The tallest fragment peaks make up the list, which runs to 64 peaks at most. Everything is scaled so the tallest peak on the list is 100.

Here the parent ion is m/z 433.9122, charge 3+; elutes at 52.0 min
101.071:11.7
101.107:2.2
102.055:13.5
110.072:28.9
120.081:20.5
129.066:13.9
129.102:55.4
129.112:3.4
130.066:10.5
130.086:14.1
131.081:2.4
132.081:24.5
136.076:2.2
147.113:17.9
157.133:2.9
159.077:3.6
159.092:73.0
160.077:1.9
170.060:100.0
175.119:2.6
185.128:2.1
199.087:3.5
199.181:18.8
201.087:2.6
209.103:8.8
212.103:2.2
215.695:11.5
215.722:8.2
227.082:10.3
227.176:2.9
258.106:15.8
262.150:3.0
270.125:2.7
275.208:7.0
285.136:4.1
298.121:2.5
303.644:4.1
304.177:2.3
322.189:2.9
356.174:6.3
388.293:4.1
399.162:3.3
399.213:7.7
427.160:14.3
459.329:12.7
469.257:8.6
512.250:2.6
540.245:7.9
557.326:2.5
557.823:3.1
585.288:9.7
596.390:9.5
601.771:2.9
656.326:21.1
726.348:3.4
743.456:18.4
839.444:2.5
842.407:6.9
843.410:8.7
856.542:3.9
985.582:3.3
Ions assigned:
- y1, 147.113
- y2, 275.208
- y3, 388.293
- y4, 459.329
- y5, 596.390
- y6, 743.456
- y7, 856.542
- y8, 985.582
- y10++, 557.326
- y1-H2O, 129.102
- y1-NH3, 130.086
- internal GAE, 258.106
- internal HAL, 322.189
- internal FHA, 356.174
- internal IFHA, 469.257
- imm. K, 101.107
- imm. E, 102.055
- imm. H, 110.072
- imm. F, 120.081
- imm. W, 159.092
- y10++ iso1, 557.823
Possible identities: {"WGAEIFHALKK": 0.99}
Modifications: none; Elemental formula: C63H94N16O14; Error: +0.9 ppm; Matched intensity: 47%; Cleavages seen: 9 of 10; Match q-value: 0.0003; Taxon: Streptococcus mutans

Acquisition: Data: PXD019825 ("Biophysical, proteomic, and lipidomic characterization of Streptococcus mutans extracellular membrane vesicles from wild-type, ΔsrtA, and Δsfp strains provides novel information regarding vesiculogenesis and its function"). The sample is from Streptococcus mutans serotype C. Sample conditions: material: cytoplasmic membrane; medium: Terleckyj defined medium; genotype: sfp deletion. Digestion enzyme: trypsin. The measurements were made on Q Exactive HF.